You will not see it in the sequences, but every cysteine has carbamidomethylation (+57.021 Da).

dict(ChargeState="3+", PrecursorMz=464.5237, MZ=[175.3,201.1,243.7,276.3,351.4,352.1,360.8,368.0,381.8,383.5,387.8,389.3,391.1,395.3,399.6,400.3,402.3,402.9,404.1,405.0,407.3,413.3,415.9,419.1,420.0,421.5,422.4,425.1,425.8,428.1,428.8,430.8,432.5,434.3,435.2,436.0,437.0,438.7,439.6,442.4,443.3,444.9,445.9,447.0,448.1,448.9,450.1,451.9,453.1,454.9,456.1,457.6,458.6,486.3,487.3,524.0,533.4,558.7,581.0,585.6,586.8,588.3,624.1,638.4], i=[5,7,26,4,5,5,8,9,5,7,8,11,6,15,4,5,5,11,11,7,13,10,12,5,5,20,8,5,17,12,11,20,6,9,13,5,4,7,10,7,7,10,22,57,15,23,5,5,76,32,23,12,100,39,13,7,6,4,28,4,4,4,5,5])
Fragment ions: 243.7: y4^2; 395.3: y8-H3PO4^2; 407.3: b4-H3PO4; 458.6: precursor-H2O^3; 486.3: y4
Candidate peptides:
  LT[Phospho]LPTENGSGS[Phospho]R - 0.55
  LTLPT[Phospho]ENGSGS[Phospho]R - 0.20
  LT[Phospho]LPTENGS[Phospho]GSR - 0.15
  LTLPT[Phospho]ENGS[Phospho]GSR - 0.05
Too few site-determining ions to place the modification firmly.
Neutral mass: 1390.549 Da

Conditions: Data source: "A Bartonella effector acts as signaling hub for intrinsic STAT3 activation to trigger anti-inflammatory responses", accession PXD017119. Material from Mus musculus was analysed. Recorded for this sample: strain: JAWS II; extract: TiO2 phosphopeptide enrichment. The experiment used LTQ Orbitrap Elite as its mass spectrometer. Low-resolution MS/MS; allow 0.5 m/z on fragment masses.